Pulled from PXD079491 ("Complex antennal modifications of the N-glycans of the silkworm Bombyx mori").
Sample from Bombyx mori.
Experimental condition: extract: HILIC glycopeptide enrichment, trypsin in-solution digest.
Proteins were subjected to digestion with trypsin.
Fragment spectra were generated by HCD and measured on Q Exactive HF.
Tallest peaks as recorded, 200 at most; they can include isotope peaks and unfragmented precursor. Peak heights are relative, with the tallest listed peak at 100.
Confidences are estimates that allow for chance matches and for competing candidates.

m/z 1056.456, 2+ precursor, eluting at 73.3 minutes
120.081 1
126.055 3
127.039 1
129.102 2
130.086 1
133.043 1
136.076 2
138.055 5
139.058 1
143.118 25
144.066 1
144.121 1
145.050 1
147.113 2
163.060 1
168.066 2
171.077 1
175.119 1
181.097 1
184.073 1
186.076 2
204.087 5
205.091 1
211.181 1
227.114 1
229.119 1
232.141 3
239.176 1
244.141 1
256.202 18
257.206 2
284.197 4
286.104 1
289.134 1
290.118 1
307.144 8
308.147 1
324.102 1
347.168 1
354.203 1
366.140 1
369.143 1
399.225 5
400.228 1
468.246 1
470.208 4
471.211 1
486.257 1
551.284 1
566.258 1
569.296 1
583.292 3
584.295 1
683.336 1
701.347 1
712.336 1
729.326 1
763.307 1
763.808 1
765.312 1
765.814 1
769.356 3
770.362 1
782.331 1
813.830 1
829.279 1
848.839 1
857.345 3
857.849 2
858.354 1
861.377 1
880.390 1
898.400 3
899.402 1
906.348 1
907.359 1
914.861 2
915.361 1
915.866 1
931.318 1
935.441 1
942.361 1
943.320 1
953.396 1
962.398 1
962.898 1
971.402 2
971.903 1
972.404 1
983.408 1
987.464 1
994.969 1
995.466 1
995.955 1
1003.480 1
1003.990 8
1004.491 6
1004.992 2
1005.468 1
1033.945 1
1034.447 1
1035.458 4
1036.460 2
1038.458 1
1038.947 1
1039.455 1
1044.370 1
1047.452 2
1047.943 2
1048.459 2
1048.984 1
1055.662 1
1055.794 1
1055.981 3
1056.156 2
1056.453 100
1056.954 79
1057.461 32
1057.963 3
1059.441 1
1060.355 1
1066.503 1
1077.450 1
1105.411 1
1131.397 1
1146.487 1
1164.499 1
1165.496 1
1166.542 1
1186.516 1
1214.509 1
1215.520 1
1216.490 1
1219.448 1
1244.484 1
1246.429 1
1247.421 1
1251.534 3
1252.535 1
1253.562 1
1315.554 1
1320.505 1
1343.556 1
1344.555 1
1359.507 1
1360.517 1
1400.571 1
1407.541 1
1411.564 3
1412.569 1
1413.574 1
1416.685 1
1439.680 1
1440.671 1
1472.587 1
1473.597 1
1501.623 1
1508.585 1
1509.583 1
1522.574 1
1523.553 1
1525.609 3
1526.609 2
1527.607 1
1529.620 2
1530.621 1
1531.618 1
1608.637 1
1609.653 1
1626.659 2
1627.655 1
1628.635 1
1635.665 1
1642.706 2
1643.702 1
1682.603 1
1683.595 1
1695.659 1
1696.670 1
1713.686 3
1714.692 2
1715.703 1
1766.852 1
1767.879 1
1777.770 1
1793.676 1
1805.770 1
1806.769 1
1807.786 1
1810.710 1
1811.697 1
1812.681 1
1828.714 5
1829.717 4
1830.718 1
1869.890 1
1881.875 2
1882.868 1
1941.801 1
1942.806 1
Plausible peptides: {"[Carbamidomethyl]-LLDSTNC[Carbamidomethyl]SEHEGELYC[Carbamidomethyl]K": "weak, 40%"}
Peaks accounted for:
147.113,y1
307.144,y2
470.208,y3
583.292,y4
712.336,y5
769.356,y6
898.400,y7
1035.458,y8
1164.499,y9
1251.534,y10
1411.564,y11
1525.609,y12
763.307,y12²⁺
1626.659,y13
813.830,y13²⁺
1713.686,y14
857.345,y14²⁺
1828.714,y15
914.861,y15²⁺
1941.801,y16
971.402,y16²⁺
284.197,b2
399.225,b3
486.257,b4
701.347,b6
861.377,b7
1077.450,b9
1214.509,b10
1343.556,b11
1400.571,b12
1529.620,b13
765.312,b13²⁺
1642.706,b14
1805.770,b15
983.408,b16²⁺
129.102,y1-H2O
130.086,y1-NH3
289.134,y2-H2O
290.118,y2-NH3
880.390,y7-H2O
1146.487,y9-H2O
1508.585,y12-NH3
1608.637,y13-H2O
1696.670,y14-NH3
848.839,y14-NH3²⁺
1810.710,y15-H2O
1811.697,y15-NH3
906.348,y15-NH3²⁺
962.398,y16-H2O²⁺
468.246,b4-H2O
569.296,b5-H2O
683.336,b6-H2O
1059.441,b9-H2O
143.118,a1
256.202,a2
1186.516,a10
1315.554,a11
1501.623,a13
1777.770,a15
1047.452,parent-H2O²⁺
1056.453,parent²⁺
229.119,int LD
324.102,int YC[Carbamidomethyl]
133.043,Imm-C(cam)
136.076,Imm-Y
144.121,a1+i
257.206,a2+i
308.147,y2+i
400.228,b3+i
471.211,y3+i
584.295,y4+i
763.808,y12²⁺+i
765.814,b13²⁺+i
770.362,y6+i
857.849,y14²⁺+i
858.354,y14²⁺+2i
899.402,y7+i
915.361,y15²⁺+i
915.866,y15²⁺+2i
962.898,y16-H2O²⁺+i
971.903,y16²⁺+i
972.404,y16²⁺+2i
1036.460,y8+i
1056.954,parent²⁺+i
1057.461,parent²⁺+2i
1057.963,parent²⁺+3i
1165.496,y9+i
1215.520,b10+i
1252.535,y10+i
1344.555,b11+i
1412.569,y11+i
1413.574,y11+2i
1509.583,y12-NH3+i
1526.609,y12+i
1527.607,y12+2i
1530.621,b13+i
1531.618,b13+2i
1609.653,y13-H2O+i
1627.655,y13+i
1643.702,b14+i
1714.692,y14+i
1715.703,y14+2i
1806.769,b15+i
1807.786,b15+2i
1829.717,y15+i
1830.718,y15+2i
1942.806,y16+i